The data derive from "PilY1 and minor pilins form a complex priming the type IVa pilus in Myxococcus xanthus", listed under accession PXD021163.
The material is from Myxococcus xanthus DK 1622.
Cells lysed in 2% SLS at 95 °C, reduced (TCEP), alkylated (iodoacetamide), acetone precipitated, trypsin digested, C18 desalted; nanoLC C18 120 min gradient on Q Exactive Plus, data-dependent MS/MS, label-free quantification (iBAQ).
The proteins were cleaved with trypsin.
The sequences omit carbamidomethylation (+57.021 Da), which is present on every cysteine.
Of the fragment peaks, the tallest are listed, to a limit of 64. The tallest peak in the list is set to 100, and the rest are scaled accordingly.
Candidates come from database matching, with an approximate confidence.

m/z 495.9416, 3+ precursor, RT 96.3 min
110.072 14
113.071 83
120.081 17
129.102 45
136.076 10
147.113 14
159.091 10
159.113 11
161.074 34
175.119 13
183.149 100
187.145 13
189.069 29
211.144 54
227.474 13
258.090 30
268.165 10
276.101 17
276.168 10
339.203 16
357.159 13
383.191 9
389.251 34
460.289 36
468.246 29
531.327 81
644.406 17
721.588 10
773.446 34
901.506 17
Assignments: 175.119 y1 +R; 276.168 y2 +T; 389.251 y3 +L; 460.289 y4 +A; 531.327 y5 +A; 644.406 y6 +L; 773.446 y7 +E; 901.506 y8 +Q; 189.069 b2 +GM; 276.101 b3 +S; 258.090 b3-H2O; 357.159 b4-H2O; 161.074 a2; 183.149 internal PL-CO; 211.144 internal PL; 339.203 internal PLQ; 468.246 internal PLQE
Candidate: GMSVPLQELAALTR (99%)
Modified residues: none
Elemental formula: C64H112N18O20S
Explained intensity: 69%
From protein: TerB family tellurite resistance protein (HNV28_13960, A0A7Y4IIF9)
Protein positions: 38-51
Residues whose order the peaks leave open: G1-M2, V4-L6